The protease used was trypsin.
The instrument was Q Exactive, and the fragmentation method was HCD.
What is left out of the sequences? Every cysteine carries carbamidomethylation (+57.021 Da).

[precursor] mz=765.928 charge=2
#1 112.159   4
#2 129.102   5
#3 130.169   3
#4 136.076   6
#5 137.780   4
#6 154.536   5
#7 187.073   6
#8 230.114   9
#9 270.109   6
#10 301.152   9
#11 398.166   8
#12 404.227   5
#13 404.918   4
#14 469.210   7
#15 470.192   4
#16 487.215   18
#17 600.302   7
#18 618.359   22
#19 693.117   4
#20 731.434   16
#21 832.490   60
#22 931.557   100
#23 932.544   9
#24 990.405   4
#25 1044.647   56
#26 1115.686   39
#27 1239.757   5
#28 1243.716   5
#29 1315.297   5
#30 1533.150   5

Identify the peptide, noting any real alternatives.
GETQAIVTITLGTAR
Confidence: 99%
Could also be: none in contention

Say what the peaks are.
y9 at 931.557, y8 at 832.490, y10 at 1044.647, y11 at 1115.686, y6 at 618.359, b5 at 487.215, y7 at 731.434, int. TQ at 230.114, int. TQA at 301.152, b4-18 at 398.166, b5-18 at 469.210, b6 at 600.302, b3-18 at 270.109, b2 at 187.073, y4 at 404.227, b5-17 at 470.192

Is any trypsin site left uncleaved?
Zero missed sites.